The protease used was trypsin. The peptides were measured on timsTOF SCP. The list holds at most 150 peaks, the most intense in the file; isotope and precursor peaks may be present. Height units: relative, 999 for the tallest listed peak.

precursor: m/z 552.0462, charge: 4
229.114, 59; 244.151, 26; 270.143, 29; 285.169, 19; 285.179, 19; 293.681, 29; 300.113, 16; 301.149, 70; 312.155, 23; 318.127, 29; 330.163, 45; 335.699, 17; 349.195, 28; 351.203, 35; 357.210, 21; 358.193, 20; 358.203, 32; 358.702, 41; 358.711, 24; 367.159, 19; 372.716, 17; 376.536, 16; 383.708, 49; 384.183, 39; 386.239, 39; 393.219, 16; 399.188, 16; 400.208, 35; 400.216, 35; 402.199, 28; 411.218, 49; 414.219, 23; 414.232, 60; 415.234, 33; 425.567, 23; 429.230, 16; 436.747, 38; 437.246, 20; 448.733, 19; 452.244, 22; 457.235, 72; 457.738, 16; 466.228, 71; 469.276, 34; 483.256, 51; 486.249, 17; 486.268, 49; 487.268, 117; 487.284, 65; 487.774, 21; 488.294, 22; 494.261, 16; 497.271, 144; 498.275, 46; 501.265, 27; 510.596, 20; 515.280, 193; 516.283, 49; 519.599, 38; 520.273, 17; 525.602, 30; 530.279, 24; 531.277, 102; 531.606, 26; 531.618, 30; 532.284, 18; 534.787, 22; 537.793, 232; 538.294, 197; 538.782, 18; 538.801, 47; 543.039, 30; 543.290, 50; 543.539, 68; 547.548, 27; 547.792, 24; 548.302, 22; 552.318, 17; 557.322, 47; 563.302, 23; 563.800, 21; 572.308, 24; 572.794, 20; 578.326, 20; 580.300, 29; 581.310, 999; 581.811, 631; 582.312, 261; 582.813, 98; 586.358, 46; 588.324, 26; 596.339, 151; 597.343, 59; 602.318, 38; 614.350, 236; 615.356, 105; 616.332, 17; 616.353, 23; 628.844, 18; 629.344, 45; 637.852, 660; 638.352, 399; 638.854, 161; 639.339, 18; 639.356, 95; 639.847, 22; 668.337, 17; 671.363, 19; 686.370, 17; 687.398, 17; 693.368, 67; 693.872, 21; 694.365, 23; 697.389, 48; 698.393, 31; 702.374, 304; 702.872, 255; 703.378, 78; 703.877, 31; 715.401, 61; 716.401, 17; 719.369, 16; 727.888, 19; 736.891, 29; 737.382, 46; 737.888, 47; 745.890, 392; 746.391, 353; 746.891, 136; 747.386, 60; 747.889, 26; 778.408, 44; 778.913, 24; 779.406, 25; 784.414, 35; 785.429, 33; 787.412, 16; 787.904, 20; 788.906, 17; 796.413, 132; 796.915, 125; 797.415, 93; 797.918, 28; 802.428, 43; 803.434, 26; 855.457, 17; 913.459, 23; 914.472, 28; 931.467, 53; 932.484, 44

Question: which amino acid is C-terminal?
Arginine, R.

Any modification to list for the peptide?
No modification to report.

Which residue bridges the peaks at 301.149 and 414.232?
A residue mass of 113.084, that of leucine or isoleucine (L/I), matches the observed gap of 113.083.

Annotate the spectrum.
588.324 = y4+; 372.716 = y5++; 436.747 = y6++; 487.268 = y7++; 537.793 = y8++; 581.310 = y9++; 637.852 = y10++; 425.567 = y10+++; 702.374 = y11++; 745.890 = y12++; 796.413 = y13++; 531.277 = y13+++; 301.149 = b3+; 414.232 = b4+; 515.280 = b5+; 614.350 = b6+; 715.401 = b7+; 358.203 = b7++; 802.428 = b8+; 931.467 = b9+; 855.457 = y6-NH3+; 572.308 = y9-H2O++; 572.794 = y9-NH3++; 628.844 = y10-H2O++; 629.344 = y10-NH3++; 693.368 = y11-H2O++; 736.891 = y12-H2O++; 737.382 = y12-NH3++; 787.412 = y13-H2O++; 787.904 = y13-NH3++; 497.271 = b5-H2O+; 596.339 = b6-H2O+; 697.389 = b7-H2O+; 349.195 = b7-H2O++; 784.414 = b8-H2O+; 913.459 = b9-H2O+; 457.235 = b9-H2O++; 386.239 = a4+; 487.284 = a5+; 586.358 = a6+; 687.398 = a7+; 547.548 = precursor-H2O++++; 547.792 = precursor-NH3++++; 285.169 = int QR; 312.155 = int DIT-H2O; 318.127 = int TSE; 330.163 = int DIT; 415.234 = b4+ isotope; 437.246 = y6++ isotope; 457.738 = b9-H2O++ isotope; 487.774 = y7++ isotope; 498.275 = b5-H2O+ isotope; 516.283 = b5+ isotope; 538.294 = y8++ isotope; 538.801 = y8++ 2nd isotope; 581.811 = y9++ isotope; 582.312 = y9++ 2nd isotope; 582.813 = y9++ 3rd isotope; 597.343 = b6-H2O+ isotope; 615.356 = b6+ isotope; 638.352 = y10++ isotope; 638.854 = y10++ 2nd isotope; 639.356 = y10++ 3rd isotope; 693.872 = y11-H2O++ isotope; 698.393 = b7-H2O+ isotope; 702.872 = y11++ isotope; 703.378 = y11++ 2nd isotope; 703.877 = y11++ 3rd isotope; 716.401 = b7+ isotope; 737.888 = y12-NH3++ isotope; 746.391 = y12++ isotope; 746.891 = y12++ 2nd isotope; 747.386 = y12++ 3rd isotope; 796.915 = y13++ isotope; 797.415 = y13++ 2nd isotope; 797.918 = y13++ 3rd isotope; 803.434 = b8+ isotope

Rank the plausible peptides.
1. GKDITVTSELSTTQRLWNR [0.99]

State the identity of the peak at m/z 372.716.
The peak at m/z 372.716 is assigned to y5++, which represents the last 5 residues (RLWNR), charge 2+.